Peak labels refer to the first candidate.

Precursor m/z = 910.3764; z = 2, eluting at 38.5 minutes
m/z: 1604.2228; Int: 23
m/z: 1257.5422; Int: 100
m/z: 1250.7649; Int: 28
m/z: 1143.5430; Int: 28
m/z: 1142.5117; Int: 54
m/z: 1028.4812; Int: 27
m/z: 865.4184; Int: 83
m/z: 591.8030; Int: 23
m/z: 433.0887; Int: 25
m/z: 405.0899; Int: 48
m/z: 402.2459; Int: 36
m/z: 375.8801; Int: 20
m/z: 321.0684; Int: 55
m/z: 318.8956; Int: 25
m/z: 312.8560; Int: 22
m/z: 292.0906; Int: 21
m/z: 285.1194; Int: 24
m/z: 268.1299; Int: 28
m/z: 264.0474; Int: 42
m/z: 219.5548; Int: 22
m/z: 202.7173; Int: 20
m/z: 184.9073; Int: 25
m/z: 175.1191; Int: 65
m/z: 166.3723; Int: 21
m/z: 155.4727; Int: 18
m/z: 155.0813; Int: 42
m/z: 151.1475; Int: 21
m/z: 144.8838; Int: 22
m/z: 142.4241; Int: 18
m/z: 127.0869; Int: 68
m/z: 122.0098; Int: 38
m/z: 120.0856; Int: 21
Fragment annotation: 175.1191 [y1] | 402.2459 [y3] | 865.4184 [y7] | 1028.4812 [y8] | 1257.5422 [y10] | 264.0474 [b2] | 321.0684 [b3] | 433.0887 [b4-NH3] | 122.0098 [a1]
Ranking:
  C(mmts)NGEIDNYNDAYQVR	secure
Modified residues: methylthio (MMTS) blocking on C1 | Chemical formula: C74H110N22O28S2 | Precursor mass error: +4.5 ppm | Explained intensity: 42% | Bonds covered: 7 of 14 | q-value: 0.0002

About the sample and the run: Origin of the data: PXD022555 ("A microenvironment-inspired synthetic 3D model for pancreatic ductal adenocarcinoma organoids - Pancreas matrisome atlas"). This sample is of Mus musculus origin. Sample details: strain: C57BL/6; material: pancreas; health: normal; extract: extracellular matrix proteins. Digestion of the proteins employed trypsin. Data were collected on Q Exactive HF-X.